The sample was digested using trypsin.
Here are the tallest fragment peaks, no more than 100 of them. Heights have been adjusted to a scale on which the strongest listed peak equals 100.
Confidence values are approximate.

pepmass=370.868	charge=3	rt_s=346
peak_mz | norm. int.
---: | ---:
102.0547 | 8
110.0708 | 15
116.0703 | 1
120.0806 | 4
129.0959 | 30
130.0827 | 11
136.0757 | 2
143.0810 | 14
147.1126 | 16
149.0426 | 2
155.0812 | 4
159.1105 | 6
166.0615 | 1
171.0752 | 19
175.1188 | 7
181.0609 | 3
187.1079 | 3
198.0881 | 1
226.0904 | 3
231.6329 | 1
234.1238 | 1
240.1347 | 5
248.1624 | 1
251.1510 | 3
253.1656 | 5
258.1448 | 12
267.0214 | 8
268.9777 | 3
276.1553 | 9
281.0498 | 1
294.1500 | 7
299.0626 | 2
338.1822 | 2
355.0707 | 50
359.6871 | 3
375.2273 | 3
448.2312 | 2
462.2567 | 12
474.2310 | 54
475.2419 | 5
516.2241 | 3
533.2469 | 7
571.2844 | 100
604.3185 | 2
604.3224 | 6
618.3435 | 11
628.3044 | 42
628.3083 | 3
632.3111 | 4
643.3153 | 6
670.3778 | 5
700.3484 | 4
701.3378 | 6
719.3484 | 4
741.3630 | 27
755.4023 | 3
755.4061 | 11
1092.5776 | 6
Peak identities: {"147.1126": "y1", "276.1553": "y2", "375.2273": "y3", "462.2567": "y4", "231.6329": "y4²⁺", "618.3435": "y6", "755.4061": "y7", "258.1448": "y2-H2O", "338.1822": "b3-H2O", "475.2419": "b4-H2O", "533.2469": "b5-NH3", "632.3111": "b6-NH3", "719.3484": "b7-NH3", "359.6871": "b7-H2O²⁺", "474.2310": "b9-NH3²⁺", "102.0547": "Imm-E", "110.0708": "Imm-H"}
Ranked matches:
1. QNIHGVSVEK, probability 0.99
Theoretical neutral mass: 1109.5829 Da
Intensity explained: 30%
Cleavages seen: 6 of 9
Observed mass: 1109.582 Da
Order not shown by the fragments: Q1-I3, G5-V6